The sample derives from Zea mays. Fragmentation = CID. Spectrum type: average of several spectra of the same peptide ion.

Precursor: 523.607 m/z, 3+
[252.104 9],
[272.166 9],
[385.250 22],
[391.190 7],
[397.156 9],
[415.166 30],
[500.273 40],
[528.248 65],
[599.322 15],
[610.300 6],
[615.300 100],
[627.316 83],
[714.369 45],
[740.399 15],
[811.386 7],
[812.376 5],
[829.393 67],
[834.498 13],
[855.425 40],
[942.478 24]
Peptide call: HNYLVLDVDDIPR
P(correct): 0.99
Close rivals: nothing close
Mods: none; Bond coverage: 10 of 12; Stretches of unproven order: H1-N2, P12-R13
Marked peaks: {"y2 +PR": 272.166, "y3 +I": 385.250, "y4 +D": 500.273, "y5 +D": 615.300, "y6 +V": 714.369, "y7 +D": 829.393, "y8 +L": 942.478, "b2 +HN": 252.104, "b3 +Y": 415.166, "b4 +L": 528.248, "b5 +V": 627.316, "b6 +L": 740.399, "b7 +D": 855.425, "y7-H2O": 811.386, "b3-H2O": 397.156, "a5": 599.322, "NYL internal": 391.190, "y7-H2O M+1": 812.376}